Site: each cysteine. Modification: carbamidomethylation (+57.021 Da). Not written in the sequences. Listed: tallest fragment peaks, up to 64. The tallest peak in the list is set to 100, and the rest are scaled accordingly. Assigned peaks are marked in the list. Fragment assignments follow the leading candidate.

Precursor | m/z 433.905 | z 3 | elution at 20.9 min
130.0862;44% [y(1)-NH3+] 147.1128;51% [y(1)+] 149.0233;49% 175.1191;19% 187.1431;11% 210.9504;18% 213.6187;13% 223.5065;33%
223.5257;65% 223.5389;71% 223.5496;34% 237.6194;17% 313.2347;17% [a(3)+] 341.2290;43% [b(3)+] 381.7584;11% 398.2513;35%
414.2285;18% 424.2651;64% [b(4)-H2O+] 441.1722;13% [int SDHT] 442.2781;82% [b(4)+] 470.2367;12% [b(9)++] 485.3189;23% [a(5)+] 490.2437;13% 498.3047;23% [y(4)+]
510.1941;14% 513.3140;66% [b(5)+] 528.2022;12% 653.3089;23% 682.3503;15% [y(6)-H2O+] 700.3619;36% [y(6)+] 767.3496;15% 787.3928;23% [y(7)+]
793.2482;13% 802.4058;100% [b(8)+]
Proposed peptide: RLATASSDHTIK 99%
Modifications: none
Explained intensity: 56%
Bonds covered: 7 of 11
Measured neutral mass: 1298.693 Da

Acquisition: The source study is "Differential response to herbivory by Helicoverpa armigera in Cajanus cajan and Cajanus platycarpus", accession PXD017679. This sample is of Cajanus cajan origin. Recorded for this sample: material: leaf. Protein cleavage by trypsin. The instrument used was Q Exactive HF.